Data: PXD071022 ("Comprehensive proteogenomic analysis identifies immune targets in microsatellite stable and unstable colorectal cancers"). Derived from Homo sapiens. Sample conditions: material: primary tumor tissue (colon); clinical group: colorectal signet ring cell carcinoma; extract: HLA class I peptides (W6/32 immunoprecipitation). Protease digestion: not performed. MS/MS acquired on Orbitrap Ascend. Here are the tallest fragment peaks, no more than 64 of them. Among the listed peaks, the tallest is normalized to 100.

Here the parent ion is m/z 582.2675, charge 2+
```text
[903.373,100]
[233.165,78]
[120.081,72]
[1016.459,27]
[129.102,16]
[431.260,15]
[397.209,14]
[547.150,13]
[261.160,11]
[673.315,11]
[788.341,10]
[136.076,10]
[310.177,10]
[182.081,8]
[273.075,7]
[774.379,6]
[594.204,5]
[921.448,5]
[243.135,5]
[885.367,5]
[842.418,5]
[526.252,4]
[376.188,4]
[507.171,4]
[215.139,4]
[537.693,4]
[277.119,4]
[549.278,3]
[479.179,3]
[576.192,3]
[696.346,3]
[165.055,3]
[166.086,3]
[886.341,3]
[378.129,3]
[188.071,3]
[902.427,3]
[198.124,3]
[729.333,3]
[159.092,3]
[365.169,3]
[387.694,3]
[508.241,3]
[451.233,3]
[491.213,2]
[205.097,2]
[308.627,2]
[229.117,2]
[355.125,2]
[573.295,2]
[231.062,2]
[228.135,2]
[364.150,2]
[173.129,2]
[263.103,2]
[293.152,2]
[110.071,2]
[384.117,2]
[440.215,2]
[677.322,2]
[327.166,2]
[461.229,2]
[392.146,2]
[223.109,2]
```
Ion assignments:
182.081,y1
310.177,y2
397.209,y3
526.252,y4
673.315,y5
788.341,y6
903.373,y7
1016.459,y8
261.160,b2
376.188,b3
491.213,b4
293.152,y2-17
508.241,y4-18
885.367,y7-18
886.341,y7-17
233.165,a2
229.117,int(LD)
231.062,int(DD)
263.103,int(DF)
277.119,int(FE)
364.150,int(FES)
378.129,int(DDF)
392.146,int(DFE)
479.179,int(DFES)
507.171,int(DDFE)
120.081,Imm-F
136.076,Imm-Y
Suggested sequence: FLDDFESKY
Confidence in the match: firm, 99%
Other candidates: -
Modified residues: none
Intensity explained: 73%
From protein: WAS/WASL-interacting protein family member 2 (WIPF2, Q8TF74)
Residues: 392-400
Taxon: Homo sapiens
Stretches of unproven order: none